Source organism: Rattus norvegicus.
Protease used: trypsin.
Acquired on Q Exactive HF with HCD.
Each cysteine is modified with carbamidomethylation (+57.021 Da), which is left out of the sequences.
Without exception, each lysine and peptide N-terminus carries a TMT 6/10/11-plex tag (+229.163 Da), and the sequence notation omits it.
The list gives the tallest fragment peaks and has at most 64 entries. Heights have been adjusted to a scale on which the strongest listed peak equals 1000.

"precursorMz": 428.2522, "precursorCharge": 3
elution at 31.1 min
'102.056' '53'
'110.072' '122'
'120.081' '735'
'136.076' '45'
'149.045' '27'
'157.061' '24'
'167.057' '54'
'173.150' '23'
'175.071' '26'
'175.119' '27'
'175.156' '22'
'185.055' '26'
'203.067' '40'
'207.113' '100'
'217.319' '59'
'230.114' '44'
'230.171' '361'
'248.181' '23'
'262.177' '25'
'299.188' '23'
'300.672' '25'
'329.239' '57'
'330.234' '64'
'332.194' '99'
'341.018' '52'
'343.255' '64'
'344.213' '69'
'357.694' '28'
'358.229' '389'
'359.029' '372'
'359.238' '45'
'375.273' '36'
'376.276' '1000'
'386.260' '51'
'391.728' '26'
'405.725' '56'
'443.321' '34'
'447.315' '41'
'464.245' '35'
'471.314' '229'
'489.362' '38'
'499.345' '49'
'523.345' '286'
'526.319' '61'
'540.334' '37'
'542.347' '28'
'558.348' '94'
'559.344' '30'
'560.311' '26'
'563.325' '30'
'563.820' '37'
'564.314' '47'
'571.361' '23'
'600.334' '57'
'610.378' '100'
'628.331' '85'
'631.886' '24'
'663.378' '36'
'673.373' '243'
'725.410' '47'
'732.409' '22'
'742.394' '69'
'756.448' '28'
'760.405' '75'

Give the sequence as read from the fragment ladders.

Charge 3+ and m/z 428.2522 put the neutral mass of the precursor at 1281.735 Da.

y-ion ladder, read starting at the C-terminus, from H2O plus a proton (19.018):
y1 376.276: +357.258 = K(+229.16)
y2 523.345: +147.069 = F
y3 610.378: +87.033 = S
y4 725.410: +115.032 = D
From the end of the y ladder to the whole peptide (MH+): 557.33 = an open gap

Stepping through the b ions from the N-terminus, beginning from a proton (1.007):
b1 358.229: +357.222 = Q with the terminal +229.16
b2 471.314: +113.085 = L/I
b3 558.348: +87.034 = S
b4 673.373: +115.025 = D
b5 760.405: +87.032 = S
Last b ion to MH+ minus water: 504.33 = possibly F + K(+229.16) (order not shown)

The assignment is QLSDSFK, and calculation gives its mass as 1281.733 Da. The masses do not tell L from I, so that choice is not read from the ladders.

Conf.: almost certain
Annotated peaks:
| m/z | ion |
|---|---|
| 376.276 | y1 |
| 523.345 | y2 |
| 262.177 | y2^2+ |
| 610.378 | y3 |
| 725.410 | y4 |
| 358.229 | b1 |
| 471.314 | b2 |
| 558.348 | b3 |
| 673.373 | b4 |
| 760.405 | b5 |
| 540.334 | b3-H2O |
| 742.394 | b5-H2O |
| 330.234 | a1 |
| 443.321 | a2 |
| 732.409 | a5 |
| 175.071 | internal SD-CO |
| 185.055 | internal SD-H2O |
| 203.067 | internal SD |
| 120.081 | immonium F |
| 230.171 | intact tag |